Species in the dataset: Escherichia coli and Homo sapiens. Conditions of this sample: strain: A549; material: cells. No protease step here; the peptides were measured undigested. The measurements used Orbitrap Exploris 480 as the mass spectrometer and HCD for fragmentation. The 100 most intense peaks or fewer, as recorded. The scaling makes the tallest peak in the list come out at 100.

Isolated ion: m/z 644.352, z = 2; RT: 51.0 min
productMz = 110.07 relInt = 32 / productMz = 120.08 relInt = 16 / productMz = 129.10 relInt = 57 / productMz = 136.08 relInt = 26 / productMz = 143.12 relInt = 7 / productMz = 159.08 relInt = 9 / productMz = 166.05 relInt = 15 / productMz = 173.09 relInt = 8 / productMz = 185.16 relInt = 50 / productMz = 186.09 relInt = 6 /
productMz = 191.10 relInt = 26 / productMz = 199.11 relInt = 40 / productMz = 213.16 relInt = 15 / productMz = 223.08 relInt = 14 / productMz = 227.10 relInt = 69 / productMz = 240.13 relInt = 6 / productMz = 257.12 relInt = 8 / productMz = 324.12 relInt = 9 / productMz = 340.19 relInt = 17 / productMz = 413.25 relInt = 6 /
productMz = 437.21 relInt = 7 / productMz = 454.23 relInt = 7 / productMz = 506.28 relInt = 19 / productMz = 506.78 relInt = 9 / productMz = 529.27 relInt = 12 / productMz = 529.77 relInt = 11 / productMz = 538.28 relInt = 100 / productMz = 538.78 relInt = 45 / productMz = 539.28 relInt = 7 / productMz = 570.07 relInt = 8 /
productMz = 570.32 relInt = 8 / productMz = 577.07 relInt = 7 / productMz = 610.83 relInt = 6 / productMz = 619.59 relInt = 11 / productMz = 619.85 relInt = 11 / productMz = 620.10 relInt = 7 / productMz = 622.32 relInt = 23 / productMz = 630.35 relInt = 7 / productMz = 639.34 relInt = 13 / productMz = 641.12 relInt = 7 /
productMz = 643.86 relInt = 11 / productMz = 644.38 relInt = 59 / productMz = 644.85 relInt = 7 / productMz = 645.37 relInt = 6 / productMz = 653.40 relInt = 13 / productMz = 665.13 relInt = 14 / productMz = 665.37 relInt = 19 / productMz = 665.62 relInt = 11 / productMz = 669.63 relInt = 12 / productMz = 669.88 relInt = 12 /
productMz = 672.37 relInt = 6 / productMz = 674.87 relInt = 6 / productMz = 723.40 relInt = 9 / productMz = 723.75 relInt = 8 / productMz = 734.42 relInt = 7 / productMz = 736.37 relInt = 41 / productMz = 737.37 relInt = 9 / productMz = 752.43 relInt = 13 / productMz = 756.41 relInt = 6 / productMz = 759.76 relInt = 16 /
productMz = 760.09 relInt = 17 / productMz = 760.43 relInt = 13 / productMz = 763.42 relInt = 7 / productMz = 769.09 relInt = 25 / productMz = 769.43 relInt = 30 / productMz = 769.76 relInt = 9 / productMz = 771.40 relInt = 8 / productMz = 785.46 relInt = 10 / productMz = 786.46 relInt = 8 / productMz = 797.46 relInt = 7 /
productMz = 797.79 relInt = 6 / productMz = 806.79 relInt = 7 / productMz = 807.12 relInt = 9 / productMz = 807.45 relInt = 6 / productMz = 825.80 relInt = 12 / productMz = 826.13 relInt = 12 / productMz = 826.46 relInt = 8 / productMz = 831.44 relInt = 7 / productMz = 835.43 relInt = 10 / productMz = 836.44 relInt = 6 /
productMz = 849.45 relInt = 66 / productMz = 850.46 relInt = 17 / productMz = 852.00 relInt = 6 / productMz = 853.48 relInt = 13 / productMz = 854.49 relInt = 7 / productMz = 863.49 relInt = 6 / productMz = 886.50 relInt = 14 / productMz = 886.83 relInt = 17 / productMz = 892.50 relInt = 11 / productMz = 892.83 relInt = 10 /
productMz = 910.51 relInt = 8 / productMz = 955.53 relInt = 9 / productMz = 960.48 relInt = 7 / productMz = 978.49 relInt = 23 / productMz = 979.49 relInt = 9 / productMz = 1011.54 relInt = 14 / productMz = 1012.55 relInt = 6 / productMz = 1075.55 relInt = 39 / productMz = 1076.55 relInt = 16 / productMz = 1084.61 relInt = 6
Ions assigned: y1 +M(+15.99) = 166.05; y2 +G = 223.08; y3 +T = 324.12; y4 +L = 437.21; y6 +GK = 622.32; y7 +N = 736.37; y8 +L = 849.45; y9 +E = 978.49; y10 +P = 1075.55; y10^2+ = 538.28; b2 +VI = 213.16; b7 = 723.40; y2-64 = 159.08; y7-64 = 672.37; y8-64 = 785.46; y8-18 = 831.44; y9-18 = 960.48; y10-64 = 1011.54; y10-64^2+ = 506.28; y10-18^2+ = 529.27; a2 = 185.16; internal-IPE = 340.19; internal-LNGK = 413.25; internal-PELN = 454.23; internal-PELNGK = 639.34; y10-64^2+ M+1 = 506.78; y10-18^2+ M+1 = 529.77; y10^2+ M+1 = 538.78; y10^2+ M+2 = 539.28; y7 M+1 = 737.37; y8-64 M+1 = 786.46; y8 M+1 = 850.46; y9 M+1 = 979.49; y10-64 M+1 = 1012.55; y10 M+1 = 1076.55
Possible peptides:
- VIPELNGKLTGM(+15.99) (low)
- VLPELNGKLTGM(+15.99) (low)
Leucine and isoleucine cannot be told apart here.